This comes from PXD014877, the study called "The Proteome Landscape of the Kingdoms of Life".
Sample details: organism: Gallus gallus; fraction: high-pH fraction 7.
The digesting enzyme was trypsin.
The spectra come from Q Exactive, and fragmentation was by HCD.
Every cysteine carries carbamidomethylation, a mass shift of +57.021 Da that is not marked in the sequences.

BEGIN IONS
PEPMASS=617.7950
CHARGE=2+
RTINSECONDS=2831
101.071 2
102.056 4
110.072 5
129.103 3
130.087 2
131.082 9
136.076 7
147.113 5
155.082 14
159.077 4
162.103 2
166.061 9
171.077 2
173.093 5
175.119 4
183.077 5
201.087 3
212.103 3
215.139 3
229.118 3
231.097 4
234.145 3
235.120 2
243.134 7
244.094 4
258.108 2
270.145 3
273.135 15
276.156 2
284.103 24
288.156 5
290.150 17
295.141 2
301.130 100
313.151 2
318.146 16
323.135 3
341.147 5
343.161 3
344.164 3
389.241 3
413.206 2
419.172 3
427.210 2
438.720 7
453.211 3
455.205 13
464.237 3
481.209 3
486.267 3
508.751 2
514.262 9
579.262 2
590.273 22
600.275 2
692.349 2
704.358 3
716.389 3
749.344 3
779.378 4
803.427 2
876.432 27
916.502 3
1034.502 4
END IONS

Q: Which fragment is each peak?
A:
mz,ion
102.056,a1
129.103,y1-H2O
130.087,y1-NH3
147.113,y1
173.093,a2
183.077,b2-H2O
201.087,b2
234.145,y2
258.108,b3
341.147,b4-H2O
438.720,y8++
464.237,y4
508.751,y10-H2O++
579.262,y5
692.349,y6
779.378,y7
876.432,y8
1034.502,y10

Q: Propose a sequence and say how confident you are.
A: EAGTPSLDTESK
Posterior probability: 99%

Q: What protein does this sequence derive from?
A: BCL9 like (BCL9L, A0A8V1A080, Gallus gallus), residues 151 to 162.

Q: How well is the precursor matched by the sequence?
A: The m/z should be 617.7935 in theory, so the error is +2.4 ppm.

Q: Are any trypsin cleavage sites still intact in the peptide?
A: None were missed.